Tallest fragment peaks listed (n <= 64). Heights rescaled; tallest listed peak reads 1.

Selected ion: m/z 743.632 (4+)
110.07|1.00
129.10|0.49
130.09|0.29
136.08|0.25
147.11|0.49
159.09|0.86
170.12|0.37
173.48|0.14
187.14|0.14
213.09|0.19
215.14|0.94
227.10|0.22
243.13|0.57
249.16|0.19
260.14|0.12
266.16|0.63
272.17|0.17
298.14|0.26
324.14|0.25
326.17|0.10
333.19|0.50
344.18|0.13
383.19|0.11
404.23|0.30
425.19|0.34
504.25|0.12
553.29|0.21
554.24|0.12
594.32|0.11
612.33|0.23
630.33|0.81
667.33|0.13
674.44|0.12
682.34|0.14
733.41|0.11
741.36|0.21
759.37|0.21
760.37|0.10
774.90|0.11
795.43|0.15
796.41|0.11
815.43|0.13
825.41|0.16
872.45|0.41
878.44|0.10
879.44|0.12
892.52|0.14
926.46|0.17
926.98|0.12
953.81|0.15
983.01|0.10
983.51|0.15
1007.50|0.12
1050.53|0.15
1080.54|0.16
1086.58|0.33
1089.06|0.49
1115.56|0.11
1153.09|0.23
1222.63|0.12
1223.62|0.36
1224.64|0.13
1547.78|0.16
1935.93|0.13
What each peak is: 147.11 = y1 +K, 333.19 = y2 +W, 404.23 = y3 +A, 630.33 = y5 +PE, 759.37 = y6 +E, 872.45 = y7 +L, 1086.58 = y8 +K(+86.04), 1223.62 = y9 +H, 612.33 = y9²⁺, 926.46 = y15²⁺, 983.01 = y16²⁺ +L, 1089.06 = y18²⁺ +PD, 1153.09 = y19²⁺ +K, 243.13 = b2 +IE, 344.18 = b3 +T, 667.33 = b5 +WH, 795.43 = b6 +K, 1007.50 = b8 +PD, 504.25 = b8²⁺, 825.41 = b14²⁺, 1050.53 = b17²⁺ +VHK(+86.04), 129.10 = y1-H2O, 130.09 = y1-NH3, 741.36 = y6-H2O, 1547.78 = y12-H2O, 774.90 = y12-NH3²⁺, 1080.54 = y18-NH3²⁺, 326.17 = b3-H2O, 215.14 = a2, 213.09 = int. PD, 227.10 = int. EP, 266.16 = int. HK, 298.14 = int. PEA, 383.19 = int. PDLG, 425.19 = int. TWH, 553.29 = int. TWHK, 554.24 = int. ETWH, 594.32 = int. HK(+86.04)LE, 110.07 = H immonium, 159.09 = W immonium, 983.51 = y16²⁺ isotope
Candidate sequences:
1. IETWHKPDLGTQENVHK(+86.04)LEPEAWK, 0.90
Elemental formula: C135H203N35O41 | Theoretical neutral mass: 2970.4876 Da | Share of listed intensity explained: 79% | Cleavages seen: 15 of 23 | Protein's organism: Mus musculus | Residues whose order the peaks leave open: I1-E2, W4-H5, P7-D8, G10-N14, P20-E21

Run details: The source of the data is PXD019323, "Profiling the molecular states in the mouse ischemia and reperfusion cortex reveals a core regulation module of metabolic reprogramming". This sample is of Mus musculus origin. Peptides were generated by digestion with trypsin. Acquisition details: instrument Q Exactive Plus, fragmentation HCD.